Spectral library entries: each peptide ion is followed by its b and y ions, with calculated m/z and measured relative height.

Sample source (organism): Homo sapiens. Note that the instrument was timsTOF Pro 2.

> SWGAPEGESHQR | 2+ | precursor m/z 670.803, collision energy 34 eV
274.119:17.8% b2;
331.140:100.0% b3;
402.177:53.4% b4;
527.268:32.2% y4;
656.311:22.9% y5;
713.333:39.8% y6;
842.375:33.9% y7;
939.428:57.6% y8;
1067.486:22.9% y10

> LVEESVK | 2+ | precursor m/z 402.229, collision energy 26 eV
246.181:59.8% y2;
333.213:41.9% y3;
462.256:61.5% y4;
558.277:40.2% b5;
591.298:90.6% y5;
690.367:100.0% y6

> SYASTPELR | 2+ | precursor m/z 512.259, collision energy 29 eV
251.103:24.5% b2;
288.203:8.3% y2;
322.140:15.9% b3;
417.246:9.4% y3;
514.298:15.2% y4;
607.272:7.9% b6;
615.346:49.8% y5;
702.378:45.8% y6;
773.415:100.0% y7

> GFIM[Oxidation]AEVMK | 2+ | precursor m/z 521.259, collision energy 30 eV
205.097:27.5% b2;
278.153:71.9% y2;
318.181:6.0% b3;
377.222:21.6% y3;
465.217:7.8% b4;
506.264:43.1% y4;
536.254:16.8% b5;
577.301:44.9% y5;
665.296:12.0% b6;
724.337:100.0% y6;
837.421:24.0% y7

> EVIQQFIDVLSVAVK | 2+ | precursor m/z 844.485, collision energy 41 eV
317.218:25.5% y3;
342.202:100.0% b3;
470.261:58.8% b4;
503.319:94.1% y5;
598.320:64.7% b5;
616.403:86.3% y6;
745.388:23.5% b6;
830.498:76.5% y8;
973.499:56.9% b8;
1072.567:51.0% b9;
1090.651:70.6% y10

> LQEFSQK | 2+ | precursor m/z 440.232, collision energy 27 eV
242.150:23.7% b2;
275.171:25.9% y2;
362.203:89.8% y3;
371.193:16.9% b3;
509.272:56.0% y4;
518.261:11.3% b4;
605.293:19.2% b5;
638.314:100.0% y5;
766.373:97.8% y6

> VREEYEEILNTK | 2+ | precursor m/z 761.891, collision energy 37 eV
248.160:76.0% y2;
256.177:98.0% b2;
362.203:22.0% y3;
475.287:70.0% y4;
514.262:100.0% b4;
717.414:58.0% y6;
806.368:68.0% b6;
846.457:78.0% y7;
1275.622:58.0% b10

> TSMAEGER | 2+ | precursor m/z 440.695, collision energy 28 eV
320.127:27.5% b3;
361.183:70.0% y3;
490.226:38.7% y4;
561.263:95.0% y5;
692.303:68.8% y6;
779.335:100.0% y7

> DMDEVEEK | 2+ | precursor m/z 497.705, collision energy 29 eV
247.075:5.5% b2;
276.155:16.0% y2;
362.102:5.5% b3;
405.198:13.7% y3;
491.144:7.8% b4;
504.266:30.1% y4;
590.213:9.6% b5;
633.309:26.0% y5;
748.336:100.0% y6;
879.376:8.0% y7

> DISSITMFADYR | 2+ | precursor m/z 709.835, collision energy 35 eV
229.118:24.5% b2;
316.150:21.0% b3;
338.182:45.8% y2;
403.182:17.8% b4;
453.209:19.8% y3;
516.266:2.9% b5;
524.246:15.2% y4;
617.314:25.7% b6;
671.315:38.2% y5;
802.355:43.4% y6;
895.423:3.5% b8;
903.403:100.0% y7;
1016.487:19.2% y8;
1103.519:16.6% y9;
1190.551:21.6% y10

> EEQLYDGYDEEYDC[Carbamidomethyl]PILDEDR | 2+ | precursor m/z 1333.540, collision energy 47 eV
290.146:100.0% y2;
387.151:90.2% b3;
419.188:43.1% y3;
500.235:47.1% b4;
534.215:88.2% y4;
647.299:76.5% y5;
663.298:21.6% b5;
760.384:19.6% y6;
778.325:78.4% b6;
857.436:54.9% y7;
998.410:47.1% b8;
1017.467:94.1% y8;
1295.557:19.6% y10;
1424.600:49.0% y11

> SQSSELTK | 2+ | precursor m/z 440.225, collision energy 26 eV
216.098:98.1% b2;
248.160:22.2% y2;
361.245:81.5% y3;
490.287:75.9% y4;
519.205:22.2% b5;
577.319:50.0% y5;
664.351:100.0% y6;
733.336:42.6% b7;
792.410:55.6% y7